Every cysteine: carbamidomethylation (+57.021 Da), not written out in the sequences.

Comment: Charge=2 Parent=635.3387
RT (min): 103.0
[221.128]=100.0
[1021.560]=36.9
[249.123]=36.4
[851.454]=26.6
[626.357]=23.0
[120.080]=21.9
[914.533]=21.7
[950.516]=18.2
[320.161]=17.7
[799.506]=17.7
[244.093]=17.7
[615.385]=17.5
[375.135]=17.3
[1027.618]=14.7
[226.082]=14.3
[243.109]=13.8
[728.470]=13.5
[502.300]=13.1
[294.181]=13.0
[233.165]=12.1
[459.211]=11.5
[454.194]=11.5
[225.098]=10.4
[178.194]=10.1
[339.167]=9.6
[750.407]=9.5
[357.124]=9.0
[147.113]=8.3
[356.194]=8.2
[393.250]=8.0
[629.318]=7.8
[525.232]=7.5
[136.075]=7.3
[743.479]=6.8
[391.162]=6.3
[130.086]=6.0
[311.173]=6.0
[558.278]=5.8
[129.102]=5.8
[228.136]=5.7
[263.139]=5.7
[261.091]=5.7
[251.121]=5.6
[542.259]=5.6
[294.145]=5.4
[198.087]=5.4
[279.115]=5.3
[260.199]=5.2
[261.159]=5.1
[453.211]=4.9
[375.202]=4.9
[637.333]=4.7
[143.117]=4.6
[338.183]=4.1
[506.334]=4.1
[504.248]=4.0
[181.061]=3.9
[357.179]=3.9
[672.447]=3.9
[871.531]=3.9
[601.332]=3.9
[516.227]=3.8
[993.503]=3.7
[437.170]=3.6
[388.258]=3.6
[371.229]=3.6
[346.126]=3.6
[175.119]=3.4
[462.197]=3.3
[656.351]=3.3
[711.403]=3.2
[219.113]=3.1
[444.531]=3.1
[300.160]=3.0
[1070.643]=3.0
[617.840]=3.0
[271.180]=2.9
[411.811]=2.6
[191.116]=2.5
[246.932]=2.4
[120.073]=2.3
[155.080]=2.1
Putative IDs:
  TFAVTDELVFK, probability 99%
Elemental formula: C60H92N12O18
Matched intensity: 41%
Backbone bonds with an ion: 8 of 10
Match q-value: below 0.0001
Protein match: Coiled-coil domain-containing protein 22 (CCDC22, O60826)
Stretches of unproven order: T1-F2, D6-E7
Identified fragments:
y1 147.113
y2 294.181
y3 393.250
y4 506.334
y6 750.407
y7 851.454
y8 950.516
y9 1021.560
b2 249.123
b3 320.161
y1-H2O 129.102
y1-NH3 130.086
a2 221.128
int TDE 346.126
int TDEL 459.211
F immonium 120.080
Probably co-isolated: QNLDALLNQLK [z=2] - b2 243.109, y2 260.199, b3 356.194, y3 388.258, y4 502.300, b5 542.259, y5 615.385, y6 728.470, y7 799.506, y8 914.533, y9 1027.618

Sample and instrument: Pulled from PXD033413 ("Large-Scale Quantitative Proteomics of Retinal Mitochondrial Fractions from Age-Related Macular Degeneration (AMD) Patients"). In terms of species, the sample is from Homo sapiens. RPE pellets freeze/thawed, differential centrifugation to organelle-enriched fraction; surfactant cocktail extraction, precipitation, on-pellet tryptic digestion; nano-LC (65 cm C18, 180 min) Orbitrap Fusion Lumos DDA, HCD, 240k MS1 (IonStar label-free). Enzyme: trypsin. Run on Orbitrap Fusion Lumos.